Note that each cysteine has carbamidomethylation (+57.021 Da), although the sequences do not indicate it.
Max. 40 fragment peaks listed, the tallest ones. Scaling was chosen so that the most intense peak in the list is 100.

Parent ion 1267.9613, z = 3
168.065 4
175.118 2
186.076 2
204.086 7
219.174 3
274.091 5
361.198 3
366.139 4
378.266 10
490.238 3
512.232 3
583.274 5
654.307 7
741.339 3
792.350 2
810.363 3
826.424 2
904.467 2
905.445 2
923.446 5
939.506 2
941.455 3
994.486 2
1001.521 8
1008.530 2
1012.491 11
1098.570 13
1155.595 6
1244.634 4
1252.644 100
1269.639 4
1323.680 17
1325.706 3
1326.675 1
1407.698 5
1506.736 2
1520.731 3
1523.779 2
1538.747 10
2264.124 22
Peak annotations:
y1 +R 175.12
y2 +W 361.20
y3 +E 490.24
y7 904.47
y8 +P 1001.52
y9 +P 1098.57
y10 +G 1155.60
y11 +P 1252.64
y12 +A 1323.68
y14 +SL 1523.78
y22 2264.12
b8 826.42
b9 +L 939.51
b12 +SFA 1244.63
b13 +Y 1407.70
b14 +M 1538.75
b10-H2O 1008.53
b14-H2O 1520.73
internal-PPTSE 512.23
internal-PPTSEA 583.27
Suggested sequence: LGQDALLDLSFAYMPPTSEAASSLAPGPPPFGLEWR (90%)
Mods: none | Precursor mass error: -3.7 ppm | Intensity explained: 72% | Bonds covered: 15 of 35 | Measured neutral mass: 3800.862 Da | Residues whose order the peaks leave open: L1-D8, S10-A12, P15-S22, S23-L24, P30-L33

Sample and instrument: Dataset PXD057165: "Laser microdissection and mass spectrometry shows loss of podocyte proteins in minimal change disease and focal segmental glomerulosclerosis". The sample under study is from Homo sapiens. Digestion enzyme: trypsin. Run on Q Exactive.